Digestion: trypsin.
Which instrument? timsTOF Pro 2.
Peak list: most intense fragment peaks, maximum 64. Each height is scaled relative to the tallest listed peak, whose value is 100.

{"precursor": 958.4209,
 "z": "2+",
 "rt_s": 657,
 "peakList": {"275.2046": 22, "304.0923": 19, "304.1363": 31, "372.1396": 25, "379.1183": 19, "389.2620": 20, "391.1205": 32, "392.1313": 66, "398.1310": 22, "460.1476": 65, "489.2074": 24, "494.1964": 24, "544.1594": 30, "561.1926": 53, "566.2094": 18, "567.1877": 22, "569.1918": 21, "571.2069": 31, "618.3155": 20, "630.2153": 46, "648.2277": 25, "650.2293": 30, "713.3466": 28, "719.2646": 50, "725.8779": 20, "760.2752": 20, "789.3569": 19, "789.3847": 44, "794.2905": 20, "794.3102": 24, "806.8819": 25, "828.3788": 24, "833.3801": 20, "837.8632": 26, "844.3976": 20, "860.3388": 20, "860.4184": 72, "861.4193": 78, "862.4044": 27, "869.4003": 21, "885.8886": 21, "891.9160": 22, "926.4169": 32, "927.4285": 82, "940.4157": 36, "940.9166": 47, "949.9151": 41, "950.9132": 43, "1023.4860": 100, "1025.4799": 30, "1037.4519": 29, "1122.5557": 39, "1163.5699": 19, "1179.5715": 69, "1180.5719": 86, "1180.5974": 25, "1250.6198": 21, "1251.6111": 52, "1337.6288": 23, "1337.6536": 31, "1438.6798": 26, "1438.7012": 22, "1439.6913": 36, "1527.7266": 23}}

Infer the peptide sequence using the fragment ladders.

For precursor m/z 958.4209 and charge 2+: neutral mass 1914.827 Da.

For the y series, read from the C-terminus and start from water plus a proton (19.018):
y2 275.2046: +256.1868 = possibly K + K
y 618.3155: +343.1109 = a stretch of undetermined residues
y 789.3847: +171.0692 = tentatively G + N, order unknown
y 860.4184: +71.0337 = A
y 1023.4860: +163.0676 = Y
y 1122.5557: +99.0697 = V
y 1179.5715: +57.0158 = G
y 1250.6198: +71.0483 = A
y 1337.6536: +87.0338 = S
y 1438.7012: +101.0476 = T
From the end of the y ladder to the whole peptide (MH+): 477.13 = a stretch of undetermined residues

The b ladder begins at 1.007 (a proton) and is read from the N-terminus:
b 304.0923: +303.0850 = a stretch of undetermined residues
b 391.1205: +87.0282 = S
b 794.2905: +403.1700 = a stretch of undetermined residues

From b 391.1205, y 1438.7012 and the neutral mass: 87.02 = S

What the steps support is <gap 303.0850>SSTSAGVYA<gap 171.0692><gap 343.1109><gap 256.1868>; they leave the rest open.

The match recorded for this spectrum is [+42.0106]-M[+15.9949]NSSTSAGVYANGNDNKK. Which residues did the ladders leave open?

[+42.0106]-M[+15.9949]N accounts for the 303.0850 gap (calc. 303.089).
NG accounts for the 171.0692 gap (calc. 171.064).
NDN accounts for the 343.1109 gap (calc. 343.113).
KK accounts for the 256.1868 gap (calc. 256.190).
The peptide's calculated mass is 1914.838 Da.

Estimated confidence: near certain, 99%
Peak identities: 275.2046 = y2, 304.0923 = b2, 391.1205 = b3, 460.1476 = b4-H2O, 561.1926 = b5-H2O, 618.3155 = y5, 648.2277 = b6-H2O, 719.2646 = b7-H2O, 789.3847 = y7, 794.2905 = b8, 806.8819 = y16²⁺, 860.4184 = y8, 861.4193 = y8 13C, 949.9151 = precursor-NH3²⁺, 1023.4860 = y9, 1122.5557 = y10, 1179.5715 = y11, 1180.5719 = y11 13C, 1250.6198 = y12, 1337.6536 = y13, 1438.7012 = y14